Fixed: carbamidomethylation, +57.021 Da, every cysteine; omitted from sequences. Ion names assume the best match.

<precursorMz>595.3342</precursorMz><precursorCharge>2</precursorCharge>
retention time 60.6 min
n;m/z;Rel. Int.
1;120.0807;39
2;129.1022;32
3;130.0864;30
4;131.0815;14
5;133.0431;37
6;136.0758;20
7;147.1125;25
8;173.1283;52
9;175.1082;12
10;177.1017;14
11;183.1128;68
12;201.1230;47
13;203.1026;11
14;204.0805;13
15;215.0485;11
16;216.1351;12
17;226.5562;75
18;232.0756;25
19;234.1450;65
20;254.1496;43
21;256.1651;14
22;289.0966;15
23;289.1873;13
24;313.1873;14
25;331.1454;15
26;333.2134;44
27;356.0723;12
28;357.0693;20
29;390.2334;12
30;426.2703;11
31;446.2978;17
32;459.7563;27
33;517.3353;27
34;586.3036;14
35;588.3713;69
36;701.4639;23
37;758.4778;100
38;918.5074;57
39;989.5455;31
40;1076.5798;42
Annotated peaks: 147.1125: y1 | 234.1450: y2 | 333.2134: y3 | 446.2978: y4 | 517.3353: y5 | 588.3713: y6 | 758.4778: y8 | 918.5074: y9 | 459.7563: y9++ | 989.5455: y10 | 1076.5798: y11 | 201.1230: b2 | 129.1022: y1-H2O | 130.0864: y1-NH3 | 216.1351: y2-H2O | 183.1128: b2-H2O | 254.1496: b3-H2O | 173.1283: a2 | 204.0805: int(AC-CO) | 232.0756: int(AC) | 256.1651: int(IAA) | 289.0966: int(ACG) | 313.1873: int(GIAA) | 331.1454: int(CGI) | 133.0431: Imm-C(cam)
Assignment: LSACGIAAIVSK
Reliability: 0.75
Alternative assignments: LSACGIAALVSK (prob. 0.25)
The I/L forms fit the peaks equally well.

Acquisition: Derived from Fomitopsis pinicola. Digestion protease: trypsin. The experiment used Orbitrap Exploris 480 as its mass spectrometer.